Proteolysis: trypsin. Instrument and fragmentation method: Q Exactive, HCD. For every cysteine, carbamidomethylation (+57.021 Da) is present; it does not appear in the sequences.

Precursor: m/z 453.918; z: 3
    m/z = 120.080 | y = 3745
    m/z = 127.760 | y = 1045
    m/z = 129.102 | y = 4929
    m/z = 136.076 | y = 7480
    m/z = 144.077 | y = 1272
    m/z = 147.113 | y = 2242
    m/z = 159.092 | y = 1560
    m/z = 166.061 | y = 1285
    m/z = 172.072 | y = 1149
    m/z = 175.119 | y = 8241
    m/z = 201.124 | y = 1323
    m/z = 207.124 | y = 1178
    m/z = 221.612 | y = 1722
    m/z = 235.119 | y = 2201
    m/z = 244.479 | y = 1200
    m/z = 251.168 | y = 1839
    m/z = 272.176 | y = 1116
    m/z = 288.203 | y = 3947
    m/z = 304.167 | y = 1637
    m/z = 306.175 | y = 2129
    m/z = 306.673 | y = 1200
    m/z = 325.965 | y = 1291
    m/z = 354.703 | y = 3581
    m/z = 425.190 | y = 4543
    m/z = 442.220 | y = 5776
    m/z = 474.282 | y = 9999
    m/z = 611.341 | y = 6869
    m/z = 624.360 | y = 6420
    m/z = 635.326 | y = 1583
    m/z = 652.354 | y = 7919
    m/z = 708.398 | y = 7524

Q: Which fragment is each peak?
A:
y3	474.282
y1	175.119
b5	652.354
y5	708.398
y4	611.341
a5	624.360
b3	442.220
b3-NH3	425.190
y2	288.203
y5^2	354.703
int(PH)	235.119
y4^2	306.175
b3^2	221.612
b5-NH3	635.326
W immonium	159.092
a1	144.077
int(PH-CO)	207.124
b1	172.072

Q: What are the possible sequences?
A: {"(+43.01)-QNRPIPHWIR": "very likely, 90%"}